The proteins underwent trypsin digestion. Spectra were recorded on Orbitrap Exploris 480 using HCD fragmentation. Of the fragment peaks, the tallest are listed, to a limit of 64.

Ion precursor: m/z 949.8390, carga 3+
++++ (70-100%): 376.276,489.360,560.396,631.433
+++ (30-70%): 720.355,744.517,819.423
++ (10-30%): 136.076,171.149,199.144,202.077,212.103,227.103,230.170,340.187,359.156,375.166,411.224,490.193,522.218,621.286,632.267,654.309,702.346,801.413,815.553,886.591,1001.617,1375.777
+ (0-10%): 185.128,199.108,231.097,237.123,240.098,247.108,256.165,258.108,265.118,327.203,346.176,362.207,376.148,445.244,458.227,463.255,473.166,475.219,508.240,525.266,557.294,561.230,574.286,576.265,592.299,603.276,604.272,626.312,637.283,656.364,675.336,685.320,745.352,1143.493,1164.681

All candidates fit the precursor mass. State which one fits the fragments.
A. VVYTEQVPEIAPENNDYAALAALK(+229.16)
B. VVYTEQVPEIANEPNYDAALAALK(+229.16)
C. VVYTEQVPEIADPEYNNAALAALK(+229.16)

Option: B; peptide: VVYTEQVPEIANEPNYDAALAALK(+229.16). Per candidate, the matched b and y ions number 14 for A, 16 for B and 13 for C.

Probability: 0.99
Annotated peaks:
imm. Y	136.076
a2	171.149
IA internal	185.128
PE-CO internal	199.108
b2	199.144
PN internal	212.103
PE internal	227.103
whole tag	230.170
TE internal	231.097
YT-CO internal	237.123
EQ-H2O internal	240.098
YT-H2O internal	247.108
AAL internal	256.165
EQ internal	258.108
YT internal	265.118
AALA internal	327.203
PEI internal	340.187
TEQ internal	359.156
b3	362.207
PNY internal	375.166
y1	376.276
PEIA internal	411.224
b4-H2O	445.244
TEQV internal	458.227
b4	463.255
y2	489.360
PNYD internal	490.193
YTEQ internal	522.218
PEIAN internal	525.266
y3	560.396
PNYDA internal	561.230
b5-H2O	574.286
b5	592.299
y4	631.433
PNYDAA internal	632.267
PEIANE internal	654.309
b6-H2O	702.346
b6	720.355
y5	744.517
b7-H2O	801.413
y6	815.553
b7	819.423
y7	886.591
y8	1001.617
y9	1164.681
y11	1375.777